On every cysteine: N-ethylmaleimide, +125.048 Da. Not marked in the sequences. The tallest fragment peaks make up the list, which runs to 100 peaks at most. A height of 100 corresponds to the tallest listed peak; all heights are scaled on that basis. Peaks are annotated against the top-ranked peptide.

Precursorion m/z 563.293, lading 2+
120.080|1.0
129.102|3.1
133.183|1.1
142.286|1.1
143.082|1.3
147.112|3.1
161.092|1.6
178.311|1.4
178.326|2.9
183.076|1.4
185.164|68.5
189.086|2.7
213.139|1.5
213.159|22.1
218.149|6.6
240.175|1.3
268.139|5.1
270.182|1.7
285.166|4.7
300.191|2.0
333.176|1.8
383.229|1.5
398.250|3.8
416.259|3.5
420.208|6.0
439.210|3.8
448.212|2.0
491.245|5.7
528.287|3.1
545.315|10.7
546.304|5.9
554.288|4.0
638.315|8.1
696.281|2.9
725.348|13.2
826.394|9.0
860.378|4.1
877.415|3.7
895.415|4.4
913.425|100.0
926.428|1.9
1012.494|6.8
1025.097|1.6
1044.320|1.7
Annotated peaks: {"147.112": "y1 +K", "218.149": "y2 +A", "333.176": "y3 +D", "420.208": "y4 +S", "491.245": "y5 +A", "638.315": "y6 +F", "725.348": "y7 +S", "826.394": "y8 +T", "913.425": "y9 +S", "1012.494": "y10 +V", "213.159": "b2 +LV", "300.191": "b3 +S", "129.102": "y1-H2O", "895.415": "y9-H2O", "448.212": "y9-H2O(2+)", "383.229": "b4-H2O", "185.164": "a2", "554.288": "precursor-H2O(2+)", "161.092": "int ST-CO", "189.086": "int ST", "120.080": "F immonium"}
Shortlist: {"LVSTSFASDAK": "very strong, 99%"}
Modified residues: none

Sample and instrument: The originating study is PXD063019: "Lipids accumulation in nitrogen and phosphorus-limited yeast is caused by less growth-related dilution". Species listed for the study: Yarrowia lipolytica and Rhodotorula toruloides. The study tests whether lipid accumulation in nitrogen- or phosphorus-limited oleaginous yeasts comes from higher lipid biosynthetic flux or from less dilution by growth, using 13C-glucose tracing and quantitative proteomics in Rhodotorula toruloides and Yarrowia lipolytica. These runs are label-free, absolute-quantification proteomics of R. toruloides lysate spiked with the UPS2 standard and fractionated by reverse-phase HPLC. The digest was prepared with trypsin. For these spectra the fragmentation method was HCD.